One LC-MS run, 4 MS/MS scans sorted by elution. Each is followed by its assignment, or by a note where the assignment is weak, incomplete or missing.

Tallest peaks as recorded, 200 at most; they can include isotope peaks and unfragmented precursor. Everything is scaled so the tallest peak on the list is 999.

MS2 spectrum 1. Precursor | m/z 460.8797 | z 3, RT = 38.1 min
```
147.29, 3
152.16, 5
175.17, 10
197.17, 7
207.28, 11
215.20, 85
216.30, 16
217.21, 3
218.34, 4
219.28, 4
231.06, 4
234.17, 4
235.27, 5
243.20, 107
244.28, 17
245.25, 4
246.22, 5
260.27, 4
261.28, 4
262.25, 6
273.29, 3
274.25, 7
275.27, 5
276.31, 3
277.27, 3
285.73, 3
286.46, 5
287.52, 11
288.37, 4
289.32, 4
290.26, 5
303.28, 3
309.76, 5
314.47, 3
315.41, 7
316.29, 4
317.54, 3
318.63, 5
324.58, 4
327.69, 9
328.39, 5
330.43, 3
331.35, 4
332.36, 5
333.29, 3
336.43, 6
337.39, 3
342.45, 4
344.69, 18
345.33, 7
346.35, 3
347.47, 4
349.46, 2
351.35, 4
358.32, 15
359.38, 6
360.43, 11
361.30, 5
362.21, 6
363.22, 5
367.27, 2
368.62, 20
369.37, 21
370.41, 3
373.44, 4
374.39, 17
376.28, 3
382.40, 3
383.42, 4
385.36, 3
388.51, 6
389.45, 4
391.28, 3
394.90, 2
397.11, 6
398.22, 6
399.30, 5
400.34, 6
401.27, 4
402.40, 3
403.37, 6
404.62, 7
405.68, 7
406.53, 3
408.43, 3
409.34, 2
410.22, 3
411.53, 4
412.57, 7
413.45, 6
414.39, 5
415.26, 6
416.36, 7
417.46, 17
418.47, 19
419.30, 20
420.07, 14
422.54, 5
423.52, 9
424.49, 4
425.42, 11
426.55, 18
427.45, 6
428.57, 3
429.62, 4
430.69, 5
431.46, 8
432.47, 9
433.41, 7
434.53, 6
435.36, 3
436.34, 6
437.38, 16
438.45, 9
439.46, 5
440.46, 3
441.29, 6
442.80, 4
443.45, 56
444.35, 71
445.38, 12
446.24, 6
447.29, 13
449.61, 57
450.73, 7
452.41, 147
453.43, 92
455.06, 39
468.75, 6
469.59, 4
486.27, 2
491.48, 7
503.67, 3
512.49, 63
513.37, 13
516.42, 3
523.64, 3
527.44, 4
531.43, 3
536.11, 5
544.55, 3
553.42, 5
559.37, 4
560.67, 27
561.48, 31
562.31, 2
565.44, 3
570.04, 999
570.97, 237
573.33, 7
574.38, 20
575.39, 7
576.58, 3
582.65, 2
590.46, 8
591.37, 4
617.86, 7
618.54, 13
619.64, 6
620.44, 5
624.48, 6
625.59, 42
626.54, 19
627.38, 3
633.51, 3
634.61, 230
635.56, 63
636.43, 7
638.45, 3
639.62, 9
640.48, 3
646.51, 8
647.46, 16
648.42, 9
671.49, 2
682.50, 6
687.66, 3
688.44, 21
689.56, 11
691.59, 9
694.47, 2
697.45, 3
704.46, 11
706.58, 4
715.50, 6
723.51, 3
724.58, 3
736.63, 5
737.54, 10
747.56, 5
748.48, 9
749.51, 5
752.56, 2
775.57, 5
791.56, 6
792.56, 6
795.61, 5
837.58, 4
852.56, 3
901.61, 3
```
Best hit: LEDSVTYHC[Propionamide]SR [0.70]; alternatively other [0.30]
Annotation: 368.62 (y5^2+), 512.49 (y8^2+), 570.04 (y9^2+), 634.61 (y10^2+), 243.20 (b2), 215.20 (a2), 455.06 (parent-18^3+)

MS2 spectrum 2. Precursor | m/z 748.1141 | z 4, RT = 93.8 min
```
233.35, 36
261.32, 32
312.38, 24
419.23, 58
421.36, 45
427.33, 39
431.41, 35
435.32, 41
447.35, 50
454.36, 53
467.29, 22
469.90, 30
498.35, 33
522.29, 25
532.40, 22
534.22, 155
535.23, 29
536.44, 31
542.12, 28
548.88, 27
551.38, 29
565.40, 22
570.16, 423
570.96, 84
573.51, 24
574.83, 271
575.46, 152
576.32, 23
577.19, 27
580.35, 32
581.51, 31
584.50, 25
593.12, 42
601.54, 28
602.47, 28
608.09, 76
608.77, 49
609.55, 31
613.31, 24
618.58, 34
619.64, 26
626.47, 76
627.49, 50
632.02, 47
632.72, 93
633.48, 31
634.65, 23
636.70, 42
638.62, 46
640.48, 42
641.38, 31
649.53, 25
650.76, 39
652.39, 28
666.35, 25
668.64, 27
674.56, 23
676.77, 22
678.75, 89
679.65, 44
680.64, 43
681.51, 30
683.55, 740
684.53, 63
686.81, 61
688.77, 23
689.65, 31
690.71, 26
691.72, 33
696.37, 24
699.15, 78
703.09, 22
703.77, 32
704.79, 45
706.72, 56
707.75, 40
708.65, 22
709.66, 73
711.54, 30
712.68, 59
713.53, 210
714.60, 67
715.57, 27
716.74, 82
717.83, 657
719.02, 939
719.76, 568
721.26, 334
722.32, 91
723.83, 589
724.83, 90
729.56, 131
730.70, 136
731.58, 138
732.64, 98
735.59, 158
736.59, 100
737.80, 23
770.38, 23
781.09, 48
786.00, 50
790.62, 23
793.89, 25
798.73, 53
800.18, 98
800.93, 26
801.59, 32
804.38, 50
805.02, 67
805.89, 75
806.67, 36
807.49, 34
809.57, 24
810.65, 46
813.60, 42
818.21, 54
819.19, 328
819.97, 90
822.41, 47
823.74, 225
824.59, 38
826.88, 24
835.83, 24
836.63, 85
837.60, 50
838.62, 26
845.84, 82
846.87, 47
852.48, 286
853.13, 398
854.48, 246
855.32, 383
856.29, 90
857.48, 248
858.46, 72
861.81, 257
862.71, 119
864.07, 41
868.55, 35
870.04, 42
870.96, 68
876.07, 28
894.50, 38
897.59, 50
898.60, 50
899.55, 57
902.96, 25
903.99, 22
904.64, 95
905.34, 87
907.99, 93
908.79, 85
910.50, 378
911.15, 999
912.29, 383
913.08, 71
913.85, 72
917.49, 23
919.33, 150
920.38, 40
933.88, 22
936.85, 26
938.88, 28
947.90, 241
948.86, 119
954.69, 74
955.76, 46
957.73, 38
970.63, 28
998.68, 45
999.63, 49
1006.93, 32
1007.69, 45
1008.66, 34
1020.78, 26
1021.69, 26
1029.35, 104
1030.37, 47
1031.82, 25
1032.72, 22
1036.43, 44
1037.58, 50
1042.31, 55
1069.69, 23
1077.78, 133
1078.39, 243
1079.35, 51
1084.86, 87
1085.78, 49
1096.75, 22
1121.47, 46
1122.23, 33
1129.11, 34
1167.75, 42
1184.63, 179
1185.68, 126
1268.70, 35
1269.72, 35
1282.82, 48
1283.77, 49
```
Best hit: FLC[Propionamide]TGGVSPYADPNTC[Carbamidomethyl]RGDSGGPLIVHK [0.80]; alternatively other [0.20]
Annotation: 854.48 (y16^2+), 570.16 (y16^3+), 1029.35 (y19^2+), 1077.78 (y20^2+), 719.02 (y20^3+), 819.19 (y24^3+), 852.48 (y25^3+), 910.50 (y26^3+)

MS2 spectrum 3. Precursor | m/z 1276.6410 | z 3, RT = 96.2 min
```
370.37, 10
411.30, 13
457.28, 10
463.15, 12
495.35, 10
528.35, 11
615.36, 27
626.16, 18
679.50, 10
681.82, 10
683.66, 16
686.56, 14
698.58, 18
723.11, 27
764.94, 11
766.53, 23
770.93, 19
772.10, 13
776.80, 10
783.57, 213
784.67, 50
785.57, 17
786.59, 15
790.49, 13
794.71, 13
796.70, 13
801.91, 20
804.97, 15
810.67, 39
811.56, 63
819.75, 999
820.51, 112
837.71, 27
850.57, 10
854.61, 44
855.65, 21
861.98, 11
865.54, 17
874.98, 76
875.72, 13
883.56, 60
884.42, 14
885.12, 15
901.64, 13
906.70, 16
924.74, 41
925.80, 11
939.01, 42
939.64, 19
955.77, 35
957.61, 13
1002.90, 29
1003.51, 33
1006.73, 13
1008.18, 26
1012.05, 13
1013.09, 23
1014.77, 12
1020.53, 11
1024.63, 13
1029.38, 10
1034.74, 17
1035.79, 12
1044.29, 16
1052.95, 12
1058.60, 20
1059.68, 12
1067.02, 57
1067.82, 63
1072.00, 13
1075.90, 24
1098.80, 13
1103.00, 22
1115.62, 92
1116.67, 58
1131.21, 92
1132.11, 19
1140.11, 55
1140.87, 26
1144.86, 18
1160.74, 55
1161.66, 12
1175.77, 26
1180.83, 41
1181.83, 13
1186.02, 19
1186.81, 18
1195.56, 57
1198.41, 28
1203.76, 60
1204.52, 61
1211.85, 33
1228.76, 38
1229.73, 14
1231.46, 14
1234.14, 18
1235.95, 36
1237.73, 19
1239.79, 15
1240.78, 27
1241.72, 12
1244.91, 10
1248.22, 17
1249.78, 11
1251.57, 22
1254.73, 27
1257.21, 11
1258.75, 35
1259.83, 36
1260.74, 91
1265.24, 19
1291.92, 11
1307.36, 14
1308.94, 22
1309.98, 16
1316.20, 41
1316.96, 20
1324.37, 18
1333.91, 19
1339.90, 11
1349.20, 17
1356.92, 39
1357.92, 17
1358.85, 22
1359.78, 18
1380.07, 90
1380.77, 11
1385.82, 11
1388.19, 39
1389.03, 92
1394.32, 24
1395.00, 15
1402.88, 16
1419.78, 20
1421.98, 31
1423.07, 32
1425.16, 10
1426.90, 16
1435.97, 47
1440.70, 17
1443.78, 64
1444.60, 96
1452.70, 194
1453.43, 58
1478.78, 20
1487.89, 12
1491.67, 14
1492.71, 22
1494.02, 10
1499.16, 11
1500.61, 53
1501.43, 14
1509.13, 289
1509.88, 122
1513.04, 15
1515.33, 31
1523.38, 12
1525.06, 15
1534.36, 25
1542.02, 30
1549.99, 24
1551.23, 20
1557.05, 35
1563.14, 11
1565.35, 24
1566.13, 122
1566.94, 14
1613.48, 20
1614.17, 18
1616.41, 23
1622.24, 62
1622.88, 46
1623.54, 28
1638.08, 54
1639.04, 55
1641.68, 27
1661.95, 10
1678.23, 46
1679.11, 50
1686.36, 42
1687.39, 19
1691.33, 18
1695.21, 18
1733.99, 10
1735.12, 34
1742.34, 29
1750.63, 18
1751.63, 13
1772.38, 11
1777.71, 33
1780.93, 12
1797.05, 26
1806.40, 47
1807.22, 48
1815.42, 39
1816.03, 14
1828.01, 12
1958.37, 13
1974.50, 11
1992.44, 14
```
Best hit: AQQEQLLLQKQLQQQQQQPPSQ[Deamidated]LC[Carbamidomethyl]TAPASSHER [0.35]; alternatively AQQEQLLLQKQLQQQQQ[Deamidated]QPPSQLC[Carbamidomethyl]TAPASSHER [0.15]; alternatively AQQEQLLLQKQLQQQ[Deamidated]QQQPPSQLC[Carbamidomethyl]TAPASSHER [0.15]; alternatively AQQEQLLLQKQLQQQQ[Deamidated]QQPPSQLC[Carbamidomethyl]TAPASSHER [0.10]; alternatively other [0.25]
Localization is not certain.
Annotation for the first candidate: 615.36 (y5), 783.57 (y7), 854.61 (y8), 1115.62 (y10), 1228.76 (y11), 1444.60 (y13), 819.75 (y15^2+), 1140.11 (y20^2+), 1260.74 (y22^2+), 1389.03 (y24^2+), 1452.70 (y25^2+), 1509.13 (y26^2+), 1566.13 (y27^2+), 811.56 (b7), 924.74 (b8), 1180.83 (b10), 1308.94 (b11), 1421.98 (b12), 1549.99 (b13), 1131.21 (y20-18^2+), 1380.07 (y24-18^2+), 784.67 (y7 iso1), 855.65 (y8 iso1), 925.80 (b8 iso1), 1116.67 (y10 iso1), 1181.83 (b10 iso1), 1229.73 (y11 iso1), 1309.98 (b11 iso1), 1423.07 (b12 iso1)

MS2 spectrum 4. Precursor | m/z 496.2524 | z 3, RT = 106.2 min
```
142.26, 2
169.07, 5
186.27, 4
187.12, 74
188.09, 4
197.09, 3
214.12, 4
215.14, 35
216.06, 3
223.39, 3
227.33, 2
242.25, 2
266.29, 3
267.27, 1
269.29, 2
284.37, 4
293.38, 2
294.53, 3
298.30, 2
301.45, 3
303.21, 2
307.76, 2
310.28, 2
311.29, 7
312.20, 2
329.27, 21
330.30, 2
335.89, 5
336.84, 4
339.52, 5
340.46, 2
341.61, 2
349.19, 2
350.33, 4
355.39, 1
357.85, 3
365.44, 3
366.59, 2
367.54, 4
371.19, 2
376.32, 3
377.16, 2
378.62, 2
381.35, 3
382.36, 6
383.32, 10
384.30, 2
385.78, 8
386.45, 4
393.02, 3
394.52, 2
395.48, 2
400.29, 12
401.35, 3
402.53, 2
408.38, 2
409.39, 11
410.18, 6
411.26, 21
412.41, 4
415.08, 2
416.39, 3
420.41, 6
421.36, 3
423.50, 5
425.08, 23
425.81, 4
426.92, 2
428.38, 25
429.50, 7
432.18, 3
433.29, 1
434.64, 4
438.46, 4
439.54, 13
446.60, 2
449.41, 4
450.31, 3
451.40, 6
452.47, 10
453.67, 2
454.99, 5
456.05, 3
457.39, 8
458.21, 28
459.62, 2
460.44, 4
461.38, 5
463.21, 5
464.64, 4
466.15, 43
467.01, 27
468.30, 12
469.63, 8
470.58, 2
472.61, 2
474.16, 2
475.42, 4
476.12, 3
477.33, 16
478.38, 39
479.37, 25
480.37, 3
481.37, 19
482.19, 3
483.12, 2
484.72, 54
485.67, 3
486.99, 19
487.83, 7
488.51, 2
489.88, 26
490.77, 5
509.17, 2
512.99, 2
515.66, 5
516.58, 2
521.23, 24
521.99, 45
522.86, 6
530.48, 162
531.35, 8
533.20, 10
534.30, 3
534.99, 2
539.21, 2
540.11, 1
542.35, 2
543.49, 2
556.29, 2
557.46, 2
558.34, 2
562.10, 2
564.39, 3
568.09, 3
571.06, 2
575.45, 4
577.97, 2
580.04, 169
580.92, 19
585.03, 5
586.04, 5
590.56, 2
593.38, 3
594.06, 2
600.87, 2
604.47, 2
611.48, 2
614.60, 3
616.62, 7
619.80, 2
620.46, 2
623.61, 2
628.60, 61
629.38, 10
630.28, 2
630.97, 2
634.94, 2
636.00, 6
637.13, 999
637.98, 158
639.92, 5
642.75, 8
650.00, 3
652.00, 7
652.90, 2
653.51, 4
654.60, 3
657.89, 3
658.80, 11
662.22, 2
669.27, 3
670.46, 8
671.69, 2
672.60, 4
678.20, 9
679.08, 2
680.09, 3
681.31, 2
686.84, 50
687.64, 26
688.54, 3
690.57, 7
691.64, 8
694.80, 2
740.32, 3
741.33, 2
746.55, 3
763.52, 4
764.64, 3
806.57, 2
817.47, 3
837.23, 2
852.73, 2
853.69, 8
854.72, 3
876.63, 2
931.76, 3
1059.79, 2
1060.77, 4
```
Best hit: N[Deamidated]VNVQNFHISWK [0.50]; alternatively NVN[Deamidated]VQNFHISWK [0.45]
Localization is not certain.
Annotation for the first candidate: 466.15 (y7^2+), 530.48 (y8^2+), 580.04 (y9^2+), 637.13 (y10^2+), 425.08 (y10^3+), 686.84 (y11^2+), 215.14 (b2), 329.27 (b3), 428.38 (b4), 411.26 (b4-17), 187.12 (a2), 412.41 (b4-17 iso1), 429.50 (b4 iso1)

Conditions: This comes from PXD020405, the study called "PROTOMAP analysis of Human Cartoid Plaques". Origin (species): Homo sapiens. Digestion of the proteins employed trypsin. Acquired with CID fragmentation. Low-resolution MS/MS; allow 0.5 m/z on fragment masses.